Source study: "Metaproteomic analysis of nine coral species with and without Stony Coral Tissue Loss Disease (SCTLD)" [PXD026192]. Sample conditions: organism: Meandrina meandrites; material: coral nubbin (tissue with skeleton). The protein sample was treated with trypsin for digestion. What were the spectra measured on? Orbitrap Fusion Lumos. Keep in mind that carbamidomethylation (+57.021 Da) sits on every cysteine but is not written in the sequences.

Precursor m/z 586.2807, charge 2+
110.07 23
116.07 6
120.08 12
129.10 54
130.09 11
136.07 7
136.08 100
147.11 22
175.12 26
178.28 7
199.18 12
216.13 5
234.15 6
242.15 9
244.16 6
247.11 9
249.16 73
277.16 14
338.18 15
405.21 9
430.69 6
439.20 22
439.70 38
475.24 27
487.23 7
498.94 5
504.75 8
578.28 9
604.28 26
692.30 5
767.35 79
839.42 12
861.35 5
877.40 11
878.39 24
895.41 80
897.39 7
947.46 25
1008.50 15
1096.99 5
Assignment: YLQYEHYR
Estimated confidence: confident, 99%
Mods: none
Precursor error: +0.9 ppm
Matched intensity: 71%
Bond coverage: 7 of 7
Stretches of unproven order: none
Peak identities: 175.12 y1+ | 338.18 y2+ | 475.24 y3+ | 604.28 y4+ | 767.35 y5+ | 895.41 y6+ | 1008.50 y7+ | 504.75 y7++ | 277.16 b2+ | 405.21 b3+ | 877.40 y6-H2O+ | 878.39 y6-NH3+ | 439.20 y6-H2O++ | 439.70 y6-NH3++ | 249.16 a2+ | 242.15 internal LQ | 110.07 immonium H | 136.08 immonium Y